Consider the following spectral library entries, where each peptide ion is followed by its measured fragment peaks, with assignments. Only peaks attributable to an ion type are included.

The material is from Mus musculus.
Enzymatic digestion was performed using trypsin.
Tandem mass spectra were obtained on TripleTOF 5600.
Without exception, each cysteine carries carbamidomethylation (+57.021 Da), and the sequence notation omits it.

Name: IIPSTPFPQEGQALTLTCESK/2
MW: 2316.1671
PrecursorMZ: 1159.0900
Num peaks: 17
227.176 5 b2
512.302 10 b5
523.213 5 y4
530.258 8 internal PSTPF
540.241 8 internal PQEGQ
624.265 18 y5
737.355 8 y6
838.396 8 y7
854.906 5 y15++
903.446 10 y16++
953.962 10 y17++
1022.503 5 y9
1036.992 8 y19-H2O++
1046.003 100 y19++
1207.595 20 y11
1336.620 5 y12
1561.754 50 y14
Conf.: 99%